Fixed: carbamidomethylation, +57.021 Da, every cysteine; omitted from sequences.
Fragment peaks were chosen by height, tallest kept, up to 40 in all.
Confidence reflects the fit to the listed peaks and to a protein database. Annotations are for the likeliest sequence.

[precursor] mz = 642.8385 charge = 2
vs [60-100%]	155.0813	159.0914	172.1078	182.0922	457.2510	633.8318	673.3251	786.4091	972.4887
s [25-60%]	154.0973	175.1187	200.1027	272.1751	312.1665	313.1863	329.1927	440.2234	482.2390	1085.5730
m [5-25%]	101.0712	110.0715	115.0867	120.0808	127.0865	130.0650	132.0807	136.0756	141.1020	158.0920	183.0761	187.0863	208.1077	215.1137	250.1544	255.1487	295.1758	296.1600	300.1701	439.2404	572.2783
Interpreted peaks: 159.09 -> immonium W, 972.49 -> y8, 673.33 -> y6, 786.41 -> y7, 172.11 -> a2, 182.09 -> b2-H2O, 457.25 -> y4, 155.08 -> int(PG), 633.83 -> parent-H2O(2+), 200.10 -> b2, 313.19 -> b3, 329.19 -> y3, 175.12 -> y1, 312.17 -> y3-NH3, 1085.57 -> y9, 482.24 -> b4-NH3, 272.18 -> int(IW-CO), 440.22 -> y4-NH3, 101.07 -> a1, 439.24 -> y4-H2O, 300.17 -> int(IW), 572.28 -> y5, 296.16 -> b3-NH3, 158.09 -> y1-NH3, 295.18 -> b3-H2O, 183.08 -> b2-NH3, 127.09 -> int(PG-CO), 215.11 -> y2-NH3
Peptide call: QAIWLTDQPGR (confident)
Chemical formula: C57H89N17O17 | Mass error: +0.2 ppm | Bonds covered: 8 of 10 | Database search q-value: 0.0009 | Observed mass: 1283.662 Da

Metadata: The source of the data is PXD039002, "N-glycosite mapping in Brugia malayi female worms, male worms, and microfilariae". Species of origin: Brugia malayi. Recorded for this sample: material: microfilariae; time: microfilariae; treatment: PNGase F deglycosylation in 18O water; extract: total tryptic peptides (no enrichment). The digesting enzyme was trypsin. Instrument: Q Exactive, HCD.